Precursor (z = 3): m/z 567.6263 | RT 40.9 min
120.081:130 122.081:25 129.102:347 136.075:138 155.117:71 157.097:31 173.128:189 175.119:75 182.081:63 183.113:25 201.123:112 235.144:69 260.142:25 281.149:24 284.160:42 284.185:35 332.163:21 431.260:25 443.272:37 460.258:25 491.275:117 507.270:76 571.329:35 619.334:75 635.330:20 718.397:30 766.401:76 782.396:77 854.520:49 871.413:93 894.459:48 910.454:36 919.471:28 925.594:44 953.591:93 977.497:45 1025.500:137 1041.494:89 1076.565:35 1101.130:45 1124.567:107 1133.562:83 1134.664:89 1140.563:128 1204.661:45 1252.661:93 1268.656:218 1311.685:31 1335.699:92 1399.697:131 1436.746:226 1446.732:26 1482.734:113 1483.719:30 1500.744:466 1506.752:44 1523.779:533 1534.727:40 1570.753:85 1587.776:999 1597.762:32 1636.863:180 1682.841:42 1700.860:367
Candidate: ISTMKVMQFQGM[+15.9949]KR
Estimated probability: 0.60
Also possible: ISTMKVM[+15.9949]QFQGMKR (confidence 0.35); ISTM[+15.9949]KVMQFQGMKR (confidence 0.05)
Same sequence; the site is what is uncertain.
Source protein: Legumain (LGMN, Q99538)
Measured neutral mass: 1699.857 Da
Fragment ions (first sequence): 175.119 [y1] | 507.270 [y4] | 635.330 [y5] | 782.396 [y6] | 910.454 [y7] | 1041.494 [y8] | 1140.563 [y9] | 1268.656 [y10] | 1399.697 [y11] | 1500.744 [y12] | 1587.776 [y13] | 201.123 [b2] | 919.471 [b8] | 443.272 [y4-CH4SO] | 571.329 [y5-CH4SO] | 718.397 [y6-CH4SO] | 977.497 [y8-CH4SO] | 1076.565 [y9-CH4SO] | 1204.661 [y10-CH4SO] | 1335.699 [y11-CH4SO] | 1436.746 [y12-CH4SO] | 1482.734 [y12-H2O] | 1483.719 [y12-NH3] | 1523.779 [y13-CH4SO] | 1570.753 [y13-NH3] | 183.113 [b2-H2O] | 284.160 [b3-H2O] | 173.128 [a2] | 1700.860 [precursor] | 260.142 [int MK] | 460.258 [int TMKV] | 120.081 [imm F]

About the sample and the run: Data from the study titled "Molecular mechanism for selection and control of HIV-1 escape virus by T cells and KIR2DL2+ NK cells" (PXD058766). Species listed for the study: Homo sapiens and Human immunodeficiency virus 1. Conditions of this sample: strain: CD4.221-C*12:02; material: B lymphoblastoid cells; treatment: HIV-1 NL4-3 infection; genotype: virus wild type; time: 3 days post infection; extract: HLA class I peptides (W6/32 immunoprecipitation); fraction: odd fraction pool. These are peptides measured without any protease digest. Data acquired on Q Exactive HF.